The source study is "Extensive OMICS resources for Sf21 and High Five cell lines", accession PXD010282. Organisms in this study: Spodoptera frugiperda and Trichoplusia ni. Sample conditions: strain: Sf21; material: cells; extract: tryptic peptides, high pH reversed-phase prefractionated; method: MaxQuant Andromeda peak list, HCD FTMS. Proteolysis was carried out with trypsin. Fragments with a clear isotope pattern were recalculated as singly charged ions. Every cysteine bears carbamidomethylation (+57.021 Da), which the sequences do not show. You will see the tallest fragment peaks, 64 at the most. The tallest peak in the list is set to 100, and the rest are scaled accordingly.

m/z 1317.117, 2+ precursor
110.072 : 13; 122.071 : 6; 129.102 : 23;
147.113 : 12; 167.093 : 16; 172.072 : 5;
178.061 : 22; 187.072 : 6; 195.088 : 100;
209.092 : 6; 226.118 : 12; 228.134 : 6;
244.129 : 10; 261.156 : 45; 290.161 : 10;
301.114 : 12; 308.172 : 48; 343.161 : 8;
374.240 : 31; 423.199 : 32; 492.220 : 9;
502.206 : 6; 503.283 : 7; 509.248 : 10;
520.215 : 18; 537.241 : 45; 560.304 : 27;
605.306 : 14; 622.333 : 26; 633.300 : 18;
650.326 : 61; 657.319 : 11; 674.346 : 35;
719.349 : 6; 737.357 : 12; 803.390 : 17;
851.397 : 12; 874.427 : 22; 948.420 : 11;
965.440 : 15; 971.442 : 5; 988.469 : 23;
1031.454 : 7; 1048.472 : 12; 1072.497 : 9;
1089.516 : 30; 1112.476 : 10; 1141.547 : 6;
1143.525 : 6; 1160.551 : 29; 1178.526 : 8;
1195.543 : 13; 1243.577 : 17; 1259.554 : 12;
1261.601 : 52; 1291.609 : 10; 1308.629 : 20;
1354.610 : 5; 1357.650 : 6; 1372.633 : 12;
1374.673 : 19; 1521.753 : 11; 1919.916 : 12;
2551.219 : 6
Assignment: GHLDNISNNM(ox)FITATNAENGELNK (prob. 0.99)
PTMs: oxidation on M10
Molecular formula: C109H173N33O41S
Calculated monoisotopic mass: 2632.2187 Da
Explained intensity: 87%
Bond coverage: 22 of 23
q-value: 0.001
Observed mass: 2632.219 Da
Order not shown by the fragments: G1-H2
Interpreted peaks: 147.11: y1; 261.16: y2; 374.24: y3; 503.28: y4; 560.30: y5; 674.35: y6; 803.39: y7; 874.43: y8; 988.47: y9; 1089.52: y10; 1160.55: y11; 1261.60: y12; 1521.75: y14; 195.09: b2; 308.17: b3; 423.20: b4; 537.24: b5; 650.33: b6; 737.36: b7; 851.40: b8; 965.44: b9; 1112.48: b10; 1259.55: b11; 1372.63: b12; 129.10: y1-H2O; 244.13: y2-NH3; 657.32: y6-NH3; 971.44: y9-NH3; 1072.50: y10-NH3; 1143.53: y11-NH3; 1357.65: y13-NH3; 1919.92: y18-CH4SO; 290.16: b3-H2O; 520.22: b5-NH3; 633.30: b6-NH3; 719.35: b7-H2O; 948.42: b9-NH3; 1195.54: b11-CH4SO; 1308.63: b12-CH4SO; 1354.61: b12-H2O; 1178.53: b22-NH3 2+; 167.09: a2; 509.25: a5; 622.33: a6; 172.07: int. NG; 187.07: int. GE; 228.13: int. NI; 301.11: int. ENG; 343.16: int. LDN; 110.07: imm(H)